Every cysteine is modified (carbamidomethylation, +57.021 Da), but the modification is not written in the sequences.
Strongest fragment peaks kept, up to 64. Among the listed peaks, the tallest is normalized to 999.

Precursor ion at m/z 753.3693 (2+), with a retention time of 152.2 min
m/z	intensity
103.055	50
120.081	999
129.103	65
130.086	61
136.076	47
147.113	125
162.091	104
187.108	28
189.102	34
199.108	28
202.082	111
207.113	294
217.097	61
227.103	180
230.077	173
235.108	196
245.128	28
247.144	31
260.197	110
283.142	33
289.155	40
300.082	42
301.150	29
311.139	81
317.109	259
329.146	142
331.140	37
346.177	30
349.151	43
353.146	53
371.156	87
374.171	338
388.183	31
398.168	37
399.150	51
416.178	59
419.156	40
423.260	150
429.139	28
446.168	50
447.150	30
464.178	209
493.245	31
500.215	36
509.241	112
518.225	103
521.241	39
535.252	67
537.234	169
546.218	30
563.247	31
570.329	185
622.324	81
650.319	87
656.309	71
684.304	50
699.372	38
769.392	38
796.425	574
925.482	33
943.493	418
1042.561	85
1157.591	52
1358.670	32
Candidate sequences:
  FSNDVFPEFYLK (confident, 99%)
Elemental formula: C74H100N14O20
Mass error: +0.1 ppm
Protein: Collagen alpha-3(VI) chain (COL6A3, P12111)
Precursor neutral mass: 1504.724 Da
Cleavage: one end was not made by the enzyme
Stretches of unproven order: none
Peak assignments: 147.113 y1; 260.197 y2; 423.260 y3; 570.329 y4; 699.372 y5; 796.425 y6; 943.493 y7; 1042.561 y8; 1157.591 y9; 1358.670 y11; 235.108 b2; 349.151 b3; 464.178 b4; 563.247 b5; 129.103 y1-H2O; 130.086 y1-NH3; 925.482 y7-H2O; 217.097 b2-H2O; 331.140 b3-H2O; 446.168 b4-H2O; 447.150 b4-NH3; 546.218 b5-NH3; 207.113 a2; 535.252 a5; 199.108 PE-CO internal; 202.082 SN internal; 227.103 PE internal; 230.077 ND internal; 245.128 FP internal; 247.144 VF internal; 283.142 FY-CO internal; 311.139 FY internal; 317.109 SND internal; 329.146 NDV internal; 374.171 FPE internal; 416.178 SNDV internal; 521.241 FPEF internal; 537.234 PEFY internal; 650.319 PEFYL internal; 120.081 immonium F; 136.076 immonium Y

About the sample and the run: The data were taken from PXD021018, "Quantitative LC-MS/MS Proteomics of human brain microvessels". The biological source of the sample is Homo sapiens. The sample: material: brain microvessels; extract: tryptic peptides (FASP). Proteins were proteolysed with trypsin. Instrument: Q Exactive HF (fragmentation by HCD).